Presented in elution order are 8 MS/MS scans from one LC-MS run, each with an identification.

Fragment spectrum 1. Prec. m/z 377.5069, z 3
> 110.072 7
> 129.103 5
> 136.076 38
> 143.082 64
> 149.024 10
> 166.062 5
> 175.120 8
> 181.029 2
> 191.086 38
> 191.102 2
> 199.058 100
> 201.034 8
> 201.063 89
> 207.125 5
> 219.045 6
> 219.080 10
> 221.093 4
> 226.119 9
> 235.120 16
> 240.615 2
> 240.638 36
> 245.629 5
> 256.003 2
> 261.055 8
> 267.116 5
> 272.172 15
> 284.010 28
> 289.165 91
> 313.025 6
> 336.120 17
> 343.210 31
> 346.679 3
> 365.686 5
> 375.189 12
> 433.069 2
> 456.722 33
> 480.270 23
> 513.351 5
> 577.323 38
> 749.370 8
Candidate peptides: {"SMYGDPHAPR": "99%"}
Modified residues: none | Cleavages seen: 8 of 9 | Order not fixed by the main ion series: S1-M2
Explained peaks: 175.120: y_1+, 272.172: y_2+, 343.210: y_3+, 480.270: y_4+, 240.638: y_4++, 577.323: y_5+, 289.165: y_5++, 346.679: y_6++, 749.370: y_7+, 375.189: y_7++, 456.722: y_8++, 219.080: b_2+, 191.086: a_2+, 207.125: internal-PH-CO, 221.093: internal-YG, 235.120: internal-PH, 336.120: internal-YGD, 110.072: immonium H, 136.076: immonium Y

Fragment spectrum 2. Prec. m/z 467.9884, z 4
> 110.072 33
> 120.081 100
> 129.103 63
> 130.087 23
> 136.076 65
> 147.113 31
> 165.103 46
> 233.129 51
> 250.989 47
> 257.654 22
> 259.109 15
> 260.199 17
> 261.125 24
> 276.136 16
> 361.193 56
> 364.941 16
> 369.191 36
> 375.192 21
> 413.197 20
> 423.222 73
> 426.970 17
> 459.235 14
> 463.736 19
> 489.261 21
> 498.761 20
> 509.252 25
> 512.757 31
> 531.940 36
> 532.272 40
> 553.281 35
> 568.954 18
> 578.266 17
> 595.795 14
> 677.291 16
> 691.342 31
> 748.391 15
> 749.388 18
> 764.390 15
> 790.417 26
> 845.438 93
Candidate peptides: {"FQHLTHPYPSEEQKK": "90%"}
Modified residues: none | Cleavages seen: 6 of 14 | Order not fixed by the main ion series: F1-Q2, L4-H6, P7-Y8, S10-K14
Explained peaks: 147.113: y_1+, 748.391: y_6+, 845.438: y_7+, 423.222: y_7++, 553.281: y_9++, 369.191: y_9+++, 364.941: y_12++++, 531.940: y_13+++, 276.136: b_2+, 413.197: b_3+, 764.390: b_6+, 512.757: b_8++, 129.103: y_1-H2O+, 130.087: y_1-NH3+, 257.654: y_4-H2O++, 259.109: b_2-NH3+, 509.252: b_4-NH3+, 595.795: b_10-H2O++, 463.736: prec-NH3++++, 233.129: internal-PY-CO, 261.125: internal-PY, 489.261: internal-HLTH, 110.072: immonium H, 120.081: immonium F, 136.076: immonium Y, 532.272: y_13+++ isotope

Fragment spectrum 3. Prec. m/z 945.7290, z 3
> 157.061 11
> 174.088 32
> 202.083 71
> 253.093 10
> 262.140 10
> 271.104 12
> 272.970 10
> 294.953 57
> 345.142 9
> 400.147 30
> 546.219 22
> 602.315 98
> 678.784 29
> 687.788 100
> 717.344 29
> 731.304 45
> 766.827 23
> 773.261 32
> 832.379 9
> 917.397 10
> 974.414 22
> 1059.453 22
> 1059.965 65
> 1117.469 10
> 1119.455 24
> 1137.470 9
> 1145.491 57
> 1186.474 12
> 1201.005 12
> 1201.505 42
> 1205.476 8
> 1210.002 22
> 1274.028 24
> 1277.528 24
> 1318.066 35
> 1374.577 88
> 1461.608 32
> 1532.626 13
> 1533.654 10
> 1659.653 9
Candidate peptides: {"NSSEQGDGLDNSVASPGTGDDDDPDKDK": "99%"}
Modified residues: none | Cleavages seen: 14 of 27 | Order not fixed by the main ion series: N1-S2, E4-Q5, G6-D7, G8-L9, D10-V13, G17-T18, G19-D21, P24-K26, D27-K28
Explained peaks: 262.140: y_2+, 602.315: y_5+, 717.344: y_6+, 832.379: y_7+, 1119.455: y_10+, 1277.528: y_12+, 687.788: y_13++, 731.304: y_14++, 1532.626: y_15+, 766.827: y_15++, 974.414: y_19++, 1059.453: y_21++, 1145.491: y_23++, 1274.028: y_25++, 202.083: b_2+, 546.219: b_5+, 1374.577: b_14+, 1461.608: b_15+, 678.784: y_13-H2O++, 1201.005: y_24-NH3++, 271.104: b_3-H2O+, 400.147: b_4-H2O+, 1186.474: b_12-H2O+, 174.088: a_2+, 345.142: internal-SEQ

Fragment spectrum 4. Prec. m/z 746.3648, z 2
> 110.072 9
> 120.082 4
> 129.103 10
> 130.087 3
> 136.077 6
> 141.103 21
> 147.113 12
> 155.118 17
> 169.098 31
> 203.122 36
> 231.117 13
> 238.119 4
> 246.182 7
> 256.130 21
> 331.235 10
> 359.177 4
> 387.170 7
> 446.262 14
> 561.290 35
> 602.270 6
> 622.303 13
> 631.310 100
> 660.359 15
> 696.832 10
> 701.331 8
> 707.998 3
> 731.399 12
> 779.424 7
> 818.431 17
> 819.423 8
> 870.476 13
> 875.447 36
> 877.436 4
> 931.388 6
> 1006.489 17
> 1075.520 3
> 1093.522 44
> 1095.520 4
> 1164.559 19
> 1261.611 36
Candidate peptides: {"VMPASMGSAVN(deam)DALK": "99%"}
Modified residues: deamidation on N11 | Cleavages seen: 13 of 14 | Order not fixed by the main ion series: A13-L14
Explained peaks: 147.113: y_1+, 331.235: y_3+, 446.262: y_4+, 561.290: y_5+, 660.359: y_6+, 731.399: y_7+, 818.431: y_8+, 875.447: y_9+, 1006.489: y_10+, 1093.522: y_11+, 1164.559: y_12+, 1261.611: y_13+, 631.310: y_13++, 696.832: y_14++, 231.117: b_2+, 129.103: y_1-H2O+, 130.087: y_1-NH3+, 1075.520: y_11-H2O+, 622.303: y_13-H2O++, 203.122: a_2+, 141.103: internal-PA-CO, 169.098: internal-PA, 238.119: internal-PAS-H2O, 256.130: internal-PAS, 387.170: internal-MPAS

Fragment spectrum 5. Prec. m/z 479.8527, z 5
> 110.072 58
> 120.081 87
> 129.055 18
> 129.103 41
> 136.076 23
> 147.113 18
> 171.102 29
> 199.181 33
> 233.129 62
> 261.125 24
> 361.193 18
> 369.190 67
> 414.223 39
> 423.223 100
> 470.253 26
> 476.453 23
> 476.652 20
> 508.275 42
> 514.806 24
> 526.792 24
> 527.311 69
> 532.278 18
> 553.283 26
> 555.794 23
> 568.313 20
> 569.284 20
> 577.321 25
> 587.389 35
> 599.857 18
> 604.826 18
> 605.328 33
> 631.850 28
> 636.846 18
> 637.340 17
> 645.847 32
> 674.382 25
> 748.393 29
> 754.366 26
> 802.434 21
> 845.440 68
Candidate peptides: {"RAWLFQHLTHPYPSEEQKK": "99%"}
Modified residues: none | Cleavages seen: 11 of 18 | Order not fixed by the main ion series: R1-W3, P11-Y12, S14-K18
Explained peaks: 147.113: y_1+, 748.393: y_6+, 845.440: y_7+, 423.223: y_7++, 553.283: y_9++, 369.190: y_9+++, 414.223: b_3+, 527.311: b_4+, 674.382: b_5+, 802.434: b_6+, 470.253: b_7++, 526.792: b_8++, 577.321: b_9++, 645.847: b_10++, 129.103: y_1-H2O+, 568.313: b_9-H2O++, 636.846: b_10-H2O++, 637.340: b_10-NH3++, 476.453: prec-NH3^5, 233.129: internal-PY-CO, 261.125: internal-PY, 110.072: immonium H, 120.081: immonium F, 136.076: immonium Y, 476.652: prec-NH3^5 isotope

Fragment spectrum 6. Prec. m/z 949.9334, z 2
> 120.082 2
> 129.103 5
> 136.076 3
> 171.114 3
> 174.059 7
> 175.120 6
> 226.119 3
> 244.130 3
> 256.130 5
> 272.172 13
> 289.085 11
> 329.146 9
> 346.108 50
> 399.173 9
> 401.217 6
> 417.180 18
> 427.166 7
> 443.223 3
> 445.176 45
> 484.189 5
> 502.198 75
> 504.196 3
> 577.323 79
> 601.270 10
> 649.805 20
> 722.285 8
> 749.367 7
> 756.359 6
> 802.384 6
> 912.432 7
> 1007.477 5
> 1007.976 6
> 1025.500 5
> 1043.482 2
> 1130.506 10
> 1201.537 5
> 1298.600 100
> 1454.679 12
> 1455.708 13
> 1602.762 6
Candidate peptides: {"(ac)-MDGVGVPASMYGDPHAPR": "99%"}
Modified residues: acetylation on the N-terminus | Cleavages seen: 14 of 17 | Order not fixed by the main ion series: G12-D13, P14-A16
Explained peaks: 175.120: y_1+, 272.172: y_2+, 577.323: y_5+, 749.367: y_7+, 912.432: y_8+, 1043.482: y_9+, 1130.506: y_10+, 1201.537: y_11+, 1298.600: y_12+, 649.805: y_12++, 1454.679: y_14+, 174.059: b_1+, 289.085: b_2+, 346.108: b_3+, 445.176: b_4+, 502.198: b_5+, 601.270: b_6+, 427.166: b_4-H2O+, 484.189: b_5-H2O+, 417.180: a_4+, 256.130: internal-PAS, 329.146: internal-DGVG, 136.076: immonium Y

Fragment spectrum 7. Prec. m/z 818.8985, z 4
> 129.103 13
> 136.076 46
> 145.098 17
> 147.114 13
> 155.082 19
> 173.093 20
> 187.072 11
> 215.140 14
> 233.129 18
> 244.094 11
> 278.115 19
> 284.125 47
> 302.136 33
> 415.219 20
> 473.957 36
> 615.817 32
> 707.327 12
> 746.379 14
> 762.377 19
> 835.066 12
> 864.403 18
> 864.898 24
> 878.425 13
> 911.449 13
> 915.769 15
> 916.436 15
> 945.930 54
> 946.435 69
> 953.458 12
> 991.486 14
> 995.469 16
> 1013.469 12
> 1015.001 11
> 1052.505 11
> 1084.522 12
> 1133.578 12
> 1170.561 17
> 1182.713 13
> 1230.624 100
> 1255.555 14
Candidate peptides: {"ATEILNEYFYSHLSNPYPSEEAKEELAK": "90%"}
Modified residues: none | Cleavages seen: 8 of 27 | Order not fixed by the main ion series: A1-T2, N6-Y10, S11-Y17, S19-A27
Explained peaks: 147.114: y_1+, 1133.578: y_10+, 1230.624: y_11+, 615.817: y_11++, 1015.001: y_18++, 915.769: y_23+++, 953.458: y_24+++, 173.093: b_2+, 302.136: b_3+, 415.219: b_4+, 129.103: y_1-H2O+, 155.082: b_2-H2O+, 284.125: b_3-H2O+, 916.436: b_8-H2O+, 1013.469: b_17-NH3++, 145.098: a_2+, 244.094: internal-NE, 136.076: immonium Y

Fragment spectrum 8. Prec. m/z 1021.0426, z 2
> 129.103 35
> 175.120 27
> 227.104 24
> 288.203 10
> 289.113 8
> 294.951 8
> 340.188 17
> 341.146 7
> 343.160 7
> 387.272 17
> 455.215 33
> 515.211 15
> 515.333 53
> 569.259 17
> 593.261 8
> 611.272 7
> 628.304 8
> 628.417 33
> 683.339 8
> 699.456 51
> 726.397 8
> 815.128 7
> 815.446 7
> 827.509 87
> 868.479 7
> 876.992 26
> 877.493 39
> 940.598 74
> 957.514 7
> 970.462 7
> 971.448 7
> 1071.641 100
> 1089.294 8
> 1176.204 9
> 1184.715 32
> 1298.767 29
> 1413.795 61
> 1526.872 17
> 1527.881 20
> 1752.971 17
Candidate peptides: {"SSNPELDNLMIQAIQVLR": "99%"}
Modified residues: none | Cleavages seen: 14 of 17 | Order not fixed by the main ion series: S1-N3, P4-E5
Explained peaks: 175.120: y_1+, 288.203: y_2+, 387.272: y_3+, 515.333: y_4+, 628.417: y_5+, 699.456: y_6+, 827.509: y_7+, 940.598: y_8+, 1071.641: y_9+, 1184.715: y_10+, 1298.767: y_11+, 1413.795: y_12+, 1526.872: y_13+, 1752.971: y_15+, 876.992: y_15++, 289.113: b_3+, 515.211: b_5+, 628.304: b_6+, 970.462: b_9+, 868.479: y_15-NH3++, 611.272: b_6-NH3+, 227.104: internal-PE, 340.188: internal-PEL, 341.146: internal-NPE, 343.160: internal-LDN, 455.215: internal-PELD, 569.259: internal-PELDN, 877.493: y_15++ isotope, 1527.881: y_13+ isotope

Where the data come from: Taxonomy: Homo sapiens. The technique used to fragment the peptides was HCD.